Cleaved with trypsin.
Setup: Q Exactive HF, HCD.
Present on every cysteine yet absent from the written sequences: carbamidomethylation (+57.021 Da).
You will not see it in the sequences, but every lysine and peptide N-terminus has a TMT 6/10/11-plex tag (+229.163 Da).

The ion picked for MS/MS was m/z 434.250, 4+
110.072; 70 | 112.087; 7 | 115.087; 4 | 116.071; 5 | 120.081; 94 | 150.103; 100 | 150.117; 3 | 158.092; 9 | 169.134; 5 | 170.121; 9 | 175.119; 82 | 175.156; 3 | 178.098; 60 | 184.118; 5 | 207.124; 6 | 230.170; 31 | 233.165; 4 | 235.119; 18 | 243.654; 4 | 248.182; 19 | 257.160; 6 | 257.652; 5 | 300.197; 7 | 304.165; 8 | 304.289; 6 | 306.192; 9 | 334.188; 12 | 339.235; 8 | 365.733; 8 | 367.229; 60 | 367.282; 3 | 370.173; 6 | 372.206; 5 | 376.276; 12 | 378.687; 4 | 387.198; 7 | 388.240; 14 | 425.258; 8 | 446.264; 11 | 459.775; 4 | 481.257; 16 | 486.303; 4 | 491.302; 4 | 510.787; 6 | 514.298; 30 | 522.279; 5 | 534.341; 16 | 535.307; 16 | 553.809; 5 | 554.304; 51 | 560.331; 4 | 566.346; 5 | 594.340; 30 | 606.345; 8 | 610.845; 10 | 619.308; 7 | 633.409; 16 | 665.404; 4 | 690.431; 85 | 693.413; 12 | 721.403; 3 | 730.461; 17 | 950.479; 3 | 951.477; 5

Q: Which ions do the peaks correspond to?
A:
| m/z | ion |
|---|---|
| 175.119 | y1 |
| 387.198 | y3 |
| 446.264 | y5(2+) |
| 510.787 | y6(2+) |
| 554.304 | y7(2+) |
| 610.845 | y8(2+) |
| 367.229 | b1 |
| 184.118 | b1(2+) |
| 514.298 | b2 |
| 257.652 | b2(2+) |
| 158.092 | y1-17 |
| 370.173 | y3-17 |
| 339.235 | a1 |
| 486.303 | a2 |
| 110.072 | imm(H) |
| 112.087 | imm(R-17) |
| 120.081 | imm(F) |
| 230.170 | whole tag |

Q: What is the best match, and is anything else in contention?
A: HFLSEFKPDR, probability 99%

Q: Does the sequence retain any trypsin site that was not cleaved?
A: There are none.